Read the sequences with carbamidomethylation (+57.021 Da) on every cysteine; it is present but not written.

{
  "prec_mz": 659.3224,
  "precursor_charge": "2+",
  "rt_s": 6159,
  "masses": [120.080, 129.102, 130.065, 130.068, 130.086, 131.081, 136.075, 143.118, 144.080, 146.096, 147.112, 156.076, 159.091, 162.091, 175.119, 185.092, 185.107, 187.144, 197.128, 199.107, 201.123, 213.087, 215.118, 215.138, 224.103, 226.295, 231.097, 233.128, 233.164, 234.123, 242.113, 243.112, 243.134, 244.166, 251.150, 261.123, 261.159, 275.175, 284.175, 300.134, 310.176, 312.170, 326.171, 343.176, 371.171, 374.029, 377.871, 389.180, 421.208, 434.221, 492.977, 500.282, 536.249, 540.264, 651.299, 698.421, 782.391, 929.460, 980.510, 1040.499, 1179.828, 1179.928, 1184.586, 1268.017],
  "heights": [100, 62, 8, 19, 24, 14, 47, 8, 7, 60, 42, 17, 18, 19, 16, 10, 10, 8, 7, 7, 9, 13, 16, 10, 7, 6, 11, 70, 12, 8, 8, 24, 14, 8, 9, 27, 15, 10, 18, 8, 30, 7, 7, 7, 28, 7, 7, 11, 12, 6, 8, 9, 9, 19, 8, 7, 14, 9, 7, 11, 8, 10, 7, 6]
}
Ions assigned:
m/z 120.080: imm. F
m/z 129.102: y1-H2O
m/z 130.086: y1-NH3
m/z 136.075: imm. Y
m/z 146.096: a1
m/z 147.112: y1
m/z 213.087: internal ET-H2O
m/z 215.138: internal LE-CO
m/z 231.097: internal ET
m/z 233.128: a2
m/z 233.164: internal FL-CO
m/z 243.112: b2-H2O
m/z 243.134: internal LE
m/z 261.123: b2
m/z 261.159: internal FL
m/z 310.176: y2
m/z 371.171: b3-H2O
m/z 389.180: b3
m/z 421.208: y3-H2O
m/z 536.249: b4
m/z 540.264: y4
m/z 651.299: y5-H2O
m/z 782.391: y6
m/z 929.460: y7
m/z 1040.499: y8-NH3
Candidates:
* [+26.0157]-FSQFLETEYK	fairly confident
Bonds covered: 6 of 9
Species: Homo sapiens

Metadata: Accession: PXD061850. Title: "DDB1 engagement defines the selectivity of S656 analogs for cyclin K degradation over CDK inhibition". Sample species: Homo sapiens. Conditions of this sample: strain: OCI-AML5; material: cells. Proteolysis was carried out with trypsin. Tandem mass spectra were obtained on Q Exactive HF by means of HCD fragmentation.